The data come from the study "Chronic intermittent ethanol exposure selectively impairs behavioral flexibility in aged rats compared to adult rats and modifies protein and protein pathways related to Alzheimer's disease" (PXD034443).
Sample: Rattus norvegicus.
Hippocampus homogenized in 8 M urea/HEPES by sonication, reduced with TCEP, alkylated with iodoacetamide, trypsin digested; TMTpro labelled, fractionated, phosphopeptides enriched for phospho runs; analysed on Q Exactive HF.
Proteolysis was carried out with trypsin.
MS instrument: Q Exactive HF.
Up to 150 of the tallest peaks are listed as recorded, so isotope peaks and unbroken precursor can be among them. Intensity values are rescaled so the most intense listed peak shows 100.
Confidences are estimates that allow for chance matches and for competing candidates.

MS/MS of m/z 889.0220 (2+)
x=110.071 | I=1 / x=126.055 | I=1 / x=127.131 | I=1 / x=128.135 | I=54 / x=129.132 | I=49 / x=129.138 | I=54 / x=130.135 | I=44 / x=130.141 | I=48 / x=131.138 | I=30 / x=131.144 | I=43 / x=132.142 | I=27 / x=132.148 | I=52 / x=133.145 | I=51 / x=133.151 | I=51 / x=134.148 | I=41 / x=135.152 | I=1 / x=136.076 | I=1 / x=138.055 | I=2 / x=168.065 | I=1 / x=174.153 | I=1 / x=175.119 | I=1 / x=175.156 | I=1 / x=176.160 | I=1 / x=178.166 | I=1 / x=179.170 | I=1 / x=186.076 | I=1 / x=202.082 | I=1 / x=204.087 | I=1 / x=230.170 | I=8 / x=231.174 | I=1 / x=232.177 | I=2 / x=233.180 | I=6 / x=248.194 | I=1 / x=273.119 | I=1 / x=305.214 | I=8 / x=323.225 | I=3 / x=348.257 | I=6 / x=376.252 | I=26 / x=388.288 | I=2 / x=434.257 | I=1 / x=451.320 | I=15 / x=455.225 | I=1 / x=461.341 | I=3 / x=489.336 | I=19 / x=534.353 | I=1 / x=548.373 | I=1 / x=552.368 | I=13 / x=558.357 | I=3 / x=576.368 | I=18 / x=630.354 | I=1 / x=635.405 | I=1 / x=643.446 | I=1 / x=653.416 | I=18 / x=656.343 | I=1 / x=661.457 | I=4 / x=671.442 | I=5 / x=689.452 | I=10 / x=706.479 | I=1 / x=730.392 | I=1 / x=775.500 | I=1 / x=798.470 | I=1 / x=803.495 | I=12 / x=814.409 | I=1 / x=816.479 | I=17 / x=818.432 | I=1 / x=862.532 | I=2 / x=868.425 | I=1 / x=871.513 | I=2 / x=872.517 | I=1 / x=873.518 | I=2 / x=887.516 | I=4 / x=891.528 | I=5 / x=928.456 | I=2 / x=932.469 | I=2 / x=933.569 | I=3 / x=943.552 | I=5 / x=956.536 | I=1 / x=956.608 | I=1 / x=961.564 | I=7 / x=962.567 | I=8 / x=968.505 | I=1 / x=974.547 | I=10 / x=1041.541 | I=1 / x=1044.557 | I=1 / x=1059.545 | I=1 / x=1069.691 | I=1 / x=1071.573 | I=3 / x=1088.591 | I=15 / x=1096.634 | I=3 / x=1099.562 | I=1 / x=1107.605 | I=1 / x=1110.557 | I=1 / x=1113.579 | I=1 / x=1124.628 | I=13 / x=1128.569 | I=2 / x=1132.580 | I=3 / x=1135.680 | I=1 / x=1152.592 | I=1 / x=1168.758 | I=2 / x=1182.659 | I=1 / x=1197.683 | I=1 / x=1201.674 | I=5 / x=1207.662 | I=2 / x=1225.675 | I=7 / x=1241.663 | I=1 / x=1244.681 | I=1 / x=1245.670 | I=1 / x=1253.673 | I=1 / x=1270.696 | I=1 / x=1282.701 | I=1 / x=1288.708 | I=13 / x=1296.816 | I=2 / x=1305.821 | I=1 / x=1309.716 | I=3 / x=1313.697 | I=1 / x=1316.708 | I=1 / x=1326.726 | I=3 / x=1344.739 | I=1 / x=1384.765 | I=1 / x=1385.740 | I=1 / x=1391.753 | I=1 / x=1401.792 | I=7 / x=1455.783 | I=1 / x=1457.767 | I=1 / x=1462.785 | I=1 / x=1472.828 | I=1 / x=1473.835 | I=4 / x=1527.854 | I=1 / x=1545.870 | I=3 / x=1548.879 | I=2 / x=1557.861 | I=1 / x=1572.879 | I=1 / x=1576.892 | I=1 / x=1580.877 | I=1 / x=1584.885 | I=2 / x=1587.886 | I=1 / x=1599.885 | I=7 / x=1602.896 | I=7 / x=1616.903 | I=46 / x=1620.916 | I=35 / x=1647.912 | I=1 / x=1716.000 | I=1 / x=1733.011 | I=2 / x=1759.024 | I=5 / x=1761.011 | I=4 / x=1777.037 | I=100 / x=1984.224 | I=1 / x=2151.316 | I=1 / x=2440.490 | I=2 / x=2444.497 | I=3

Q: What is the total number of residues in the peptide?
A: A total of 11 residues.

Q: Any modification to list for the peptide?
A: Yes, it is modified: a TMTpro tag on the N-terminus and a TMTpro tag on K11.

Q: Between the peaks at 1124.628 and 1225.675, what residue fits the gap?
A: The spacing comes out at 101.047. That corresponds to threonine (T), residue mass 101.048.

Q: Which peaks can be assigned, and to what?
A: y(1) +K[TMTpro] 451.320; y(2) +T 552.368; y(3) +T 653.416; y(4) +Y 816.479; y(6) +SA 974.547; y(7) +N 1088.591; y(8) +I 1201.674; y(9) +S 1288.708; y(10) +I 1401.792; b(1) +[TMTpro]-A 376.252; b(2) +I 489.336; b(3) +S 576.368; b(4) +I 689.452; b(5) +N 803.495; b(7) +SA 961.564; b(8) +Y 1124.628; b(9) +T 1225.675; b(10) +T 1326.726; y(2)-18 534.353; y(3)-18 635.405; y(4)-18 798.470; y(6)-18 956.536; y(7)-17 1071.573; y(9)-18 1270.696; y(10)-17 1384.765; b(3)-18 558.357; b(4)-18 671.442; b(7)-18 943.552; b(8)-17 1107.605; b(9)-18 1207.662; a(1) 348.257; a(2) 461.341; a(3) 548.373; a(4) 661.457; a(5) 775.500; a(7) 933.569; a(8) 1096.634; a(9) 1197.683; precursor 1777.037; int NS 202.082; int NSA 273.119; immonium Y 136.076; cleaved tag 305.214; reporter ion 127.131; reporter ion 128.135; reporter ion 129.132; reporter ion 129.138; reporter ion 130.135; reporter ion 130.141; reporter ion 131.138; reporter ion 131.144; reporter ion 132.142; reporter ion 132.148; reporter ion 133.145; reporter ion 133.151; reporter ion 134.148; reporter ion 135.152; b(7) M+1 962.567

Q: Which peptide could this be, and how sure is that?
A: {"[TMTpro]-AISINSAYTTK[TMTpro]": "99%"}

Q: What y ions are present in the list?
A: y1, y2, y3, y4, y6, y7, y8, y9 and y10.

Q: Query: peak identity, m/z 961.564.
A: m/z 961.564 is due to b(7), that is, the first 7 residues (AISINSA), charge 1+.

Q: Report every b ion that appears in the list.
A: b1, b2, b3, b4, b5, b7, b8, b9 and b10.

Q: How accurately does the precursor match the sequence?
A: We calculate m/z 889.0212, so the error is +0.9 ppm.